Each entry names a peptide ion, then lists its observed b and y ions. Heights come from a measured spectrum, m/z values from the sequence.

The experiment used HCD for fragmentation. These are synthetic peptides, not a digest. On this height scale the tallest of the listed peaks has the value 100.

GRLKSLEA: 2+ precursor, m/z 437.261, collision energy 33
• 214.1299[30] (b2+)
• 219.0975[30] (y2+)
• 271.6741[25] (b5++)
• 327.2139[45] (b3+)
• 328.2161[48] (b6++)
• 392.7374[75] (b7++)
• 455.3089[95] (b4+)
• 542.3409[75] (b5+)
• 655.4250[100] (b6+)

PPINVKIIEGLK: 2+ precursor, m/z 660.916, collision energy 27
• 147.1128[11] (y1+)
• 317.2183[22] (y3+)
• 587.8633[11] (b11++)
• 612.3897[100] (y11++)
• 1004.6139[11] (b9+)

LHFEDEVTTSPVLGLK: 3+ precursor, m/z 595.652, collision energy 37
• 147.1128[26] (y1+)
• 251.1503[82] (b2+)
• 260.1969[9] (y2+)
• 313.7154[33] (y6++)
• 317.2183[46] (y3+)
• 398.2187[38] (b3+)
• 430.3024[50] (y4+)
• 527.2612[20] (b4+)
• 529.3708[14] (y5+)
• 626.4236[96] (y6+)
• 642.2882[42] (b5+)
• 713.4556[57] (y7+)
• 771.3308[100] (b6+)
• 814.5033[49] (y8+)
• 870.3992[29] (b7+)
• 915.5510[35] (y9+)

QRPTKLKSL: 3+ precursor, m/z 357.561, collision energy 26
• 132.1019[64] (y1+)
• 143.0871[4] (b2++)
• 219.1339[53] (y2+)
• 230.6601[9] (y4++)
• 242.1373[5] (b4++)
• 285.1670[46] (b2+)
• 294.7076[7] (y5++)
• 306.1848[6] (b5++)
• 347.2289[62] (y3+)
• 362.7269[18] (b6++)
• 393.7578[39] (y7++)
• 426.7743[93] (b7++)
• 460.3130[89] (y4+)
• 470.2903[100] (b8++)
• 471.8084[41] (y8++)
• 483.2674[51] (b4+)
• 588.4079[29] (y5+)
• 611.3624[46] (b5+)
• 724.4464[58] (b6+)
• 786.5084[12] (y7+)

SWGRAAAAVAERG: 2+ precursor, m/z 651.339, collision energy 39
• 232.1404[65] (y2+)
• 274.1186[54] (b2+)
• 386.1985[15] (b8++)
• 432.2201[22] (y4+)
• 487.2412[34] (b4+)
• 514.7834[24] (y11++)
• 531.2885[17] (y5+)
• 602.3256[39] (y6+)
• 613.8231[25] (b12++)
• 673.3628[51] (y7+)
• 700.3525[35] (b7+)
• 744.3999[78] (y8+)
• 771.3896[96] (b8+)
• 815.4370[100] (y9+)
• 870.4581[51] (b9+)
• 941.4952[29] (b10+)
• 1070.5377[35] (b11+)

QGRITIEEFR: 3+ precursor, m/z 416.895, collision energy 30
• 175.1190[49] (y1+)
• 278.6637[2] (b5++)
• 322.1874[46] (y2+)
• 342.1884[7] (b3+)
• 451.2299[49] (y3+)
• 556.3202[23] (b5+)
• 560.8091[25] (y9++)
• 580.2725[100] (y4+)
• 669.4042[6] (b6+)
• 693.3566[18] (y5+)
• 794.4043[4] (y6+)
• 907.4883[2] (y7+)